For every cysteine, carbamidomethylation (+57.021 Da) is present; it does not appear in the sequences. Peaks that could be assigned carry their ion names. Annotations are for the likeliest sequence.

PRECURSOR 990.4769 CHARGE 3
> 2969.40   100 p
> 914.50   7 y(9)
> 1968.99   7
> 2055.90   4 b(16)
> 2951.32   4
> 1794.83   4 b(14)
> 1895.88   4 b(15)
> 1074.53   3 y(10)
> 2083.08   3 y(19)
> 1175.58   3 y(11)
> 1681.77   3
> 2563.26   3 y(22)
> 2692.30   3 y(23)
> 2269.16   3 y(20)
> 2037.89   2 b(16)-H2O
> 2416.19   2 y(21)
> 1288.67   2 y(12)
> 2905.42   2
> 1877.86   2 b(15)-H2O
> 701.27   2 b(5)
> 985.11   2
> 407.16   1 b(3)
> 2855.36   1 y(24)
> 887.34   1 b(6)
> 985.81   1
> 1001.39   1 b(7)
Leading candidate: NYEFM(+15.99)WNPHLGYILTCPSNLGTGLR (90%)
Mods: oxidation on M5
Molecular formula: C134H197N35O38S2
Monoisotopic mass: 2968.4000 Da
Intensity explained: 89%
From protein: Creatine kinase B-type (Ckb, Q04447)
Position in protein: 268-292
Taxon: Mus musculus

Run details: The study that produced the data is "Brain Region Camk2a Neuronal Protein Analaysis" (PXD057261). Sampled organism(s): Mus musculus. Experimental condition: extract: BONCAT-labelled protein enrichment (DBCO beads). Digested with trypsin. Instrument | timsTOF Pro.